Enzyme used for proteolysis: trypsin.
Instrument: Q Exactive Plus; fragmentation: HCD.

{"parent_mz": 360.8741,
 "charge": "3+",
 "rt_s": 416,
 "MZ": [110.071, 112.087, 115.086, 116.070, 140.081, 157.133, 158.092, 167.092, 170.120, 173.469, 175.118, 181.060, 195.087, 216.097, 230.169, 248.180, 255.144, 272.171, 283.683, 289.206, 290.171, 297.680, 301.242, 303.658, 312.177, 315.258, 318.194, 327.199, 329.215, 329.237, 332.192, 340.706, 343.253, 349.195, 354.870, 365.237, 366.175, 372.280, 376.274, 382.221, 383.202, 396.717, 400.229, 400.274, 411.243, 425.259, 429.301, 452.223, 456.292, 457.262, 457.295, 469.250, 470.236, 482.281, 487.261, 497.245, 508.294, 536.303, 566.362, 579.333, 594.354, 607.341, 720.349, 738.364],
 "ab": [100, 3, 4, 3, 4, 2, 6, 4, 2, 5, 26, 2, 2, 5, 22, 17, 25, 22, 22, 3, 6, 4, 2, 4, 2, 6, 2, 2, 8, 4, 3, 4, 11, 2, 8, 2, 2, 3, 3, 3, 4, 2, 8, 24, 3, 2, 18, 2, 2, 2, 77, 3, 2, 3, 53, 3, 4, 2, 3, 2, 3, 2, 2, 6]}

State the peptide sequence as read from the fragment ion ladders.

A neutral mass of 1079.600 Da follows from the precursor at m/z 360.8741 with charge 3+.

y ions, from the C-terminus, starting at water plus a proton (19.018):
y1 175.118: +156.100 = R
y2 272.171: +97.053 = P
y3 400.229: +128.058 = Q
y4 487.261: +87.032 = S
y(n) 738.364: +251.103 = a mass that would fit H + N
From the last y ion up to MH+: 342.24 = L/I with the terminal +229.16

b series, N-terminal residue first, counted from a proton (1.007):
b1 343.253: +342.246 = L/I with the terminal +229.16
b2 400.274: +57.021 = G
b3 457.295: +57.021 = G
b4 594.354: +137.059 = H

The peptide that matches is (+229.16)-LGGHSQPR, with a calculated mass of 1079.604 Da. The steps do not tell L from I, so the letters chosen there are not shown by the ladders.

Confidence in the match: 0.99
Peak assignments: imm H (110.071); imm R-17 (112.087); y1-17 (158.092); int. GH-28 (167.092); y1 (175.118); int. GH (195.087); int. SQ (216.097); whole tag (230.169); y2-17 (255.144); y2 (272.171); b4^2 (297.680); y5-18^2 (303.658); a1 (315.258); b5-18^2 (332.192); b1 (343.253); p-18^3 (354.870); a2 (372.280); y3-18 (382.221); y3-17 (383.202); b6-17^2 (396.717); y3 (400.229); b2 (400.274); a3 (429.301); b3 (457.295); y4-18 (469.250); y4-17 (470.236); y4 (487.261); a4 (566.362); b4 (594.354); y7-18 (720.349); y7 (738.364)